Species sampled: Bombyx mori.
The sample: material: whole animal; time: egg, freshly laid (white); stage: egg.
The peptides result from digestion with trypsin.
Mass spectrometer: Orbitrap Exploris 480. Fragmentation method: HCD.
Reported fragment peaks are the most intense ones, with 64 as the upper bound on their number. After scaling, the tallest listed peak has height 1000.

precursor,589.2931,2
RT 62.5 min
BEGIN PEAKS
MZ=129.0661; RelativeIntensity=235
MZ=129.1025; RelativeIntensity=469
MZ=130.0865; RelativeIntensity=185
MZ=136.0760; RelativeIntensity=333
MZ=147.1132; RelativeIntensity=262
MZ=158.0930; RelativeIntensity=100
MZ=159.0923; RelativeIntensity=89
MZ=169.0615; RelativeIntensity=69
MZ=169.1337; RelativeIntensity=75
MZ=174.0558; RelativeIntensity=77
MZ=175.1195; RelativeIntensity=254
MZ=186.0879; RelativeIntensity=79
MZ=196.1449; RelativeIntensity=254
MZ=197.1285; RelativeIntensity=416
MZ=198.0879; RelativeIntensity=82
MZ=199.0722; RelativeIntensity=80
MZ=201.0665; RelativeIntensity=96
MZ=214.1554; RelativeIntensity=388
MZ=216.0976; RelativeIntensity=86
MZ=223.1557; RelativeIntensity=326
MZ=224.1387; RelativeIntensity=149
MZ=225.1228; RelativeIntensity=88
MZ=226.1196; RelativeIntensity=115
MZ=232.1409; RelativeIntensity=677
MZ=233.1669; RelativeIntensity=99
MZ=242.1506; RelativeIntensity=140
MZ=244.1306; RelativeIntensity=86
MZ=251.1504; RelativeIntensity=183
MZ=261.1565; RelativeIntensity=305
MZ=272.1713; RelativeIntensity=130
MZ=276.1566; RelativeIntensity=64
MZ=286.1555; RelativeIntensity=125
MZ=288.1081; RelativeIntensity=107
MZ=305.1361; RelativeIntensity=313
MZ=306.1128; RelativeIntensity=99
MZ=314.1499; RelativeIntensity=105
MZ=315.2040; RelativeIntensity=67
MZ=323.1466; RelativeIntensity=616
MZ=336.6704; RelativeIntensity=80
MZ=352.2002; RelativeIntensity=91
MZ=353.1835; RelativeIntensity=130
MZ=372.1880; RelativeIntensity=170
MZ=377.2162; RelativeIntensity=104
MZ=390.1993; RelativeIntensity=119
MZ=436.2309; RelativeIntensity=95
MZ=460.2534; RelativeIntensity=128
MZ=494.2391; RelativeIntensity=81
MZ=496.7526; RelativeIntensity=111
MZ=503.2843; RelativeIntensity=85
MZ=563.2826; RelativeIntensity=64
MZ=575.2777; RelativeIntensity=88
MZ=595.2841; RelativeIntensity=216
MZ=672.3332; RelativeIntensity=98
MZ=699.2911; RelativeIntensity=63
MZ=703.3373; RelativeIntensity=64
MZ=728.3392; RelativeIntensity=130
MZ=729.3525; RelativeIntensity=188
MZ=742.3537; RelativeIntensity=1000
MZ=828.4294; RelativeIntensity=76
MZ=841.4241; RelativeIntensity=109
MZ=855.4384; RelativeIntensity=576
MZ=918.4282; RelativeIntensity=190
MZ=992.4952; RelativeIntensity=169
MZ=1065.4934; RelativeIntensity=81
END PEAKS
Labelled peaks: 175.12 y1, 232.14 y2, 494.24 y4, 595.28 y5, 742.35 y6, 855.44 y7, 992.50 y8, 496.75 y8++, 186.09 b2, 323.15 b3, 436.23 b4, 169.06 b2-NH3, 305.14 b3-H2O, 158.09 a2
Putative IDs:
1. GQHIFTFDGR 99%
Matched intensity: 37%
Bonds covered: 7 of 9
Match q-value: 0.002
Precursor neutral mass: 1176.572 Da
Cleavage: one end was not made by the enzyme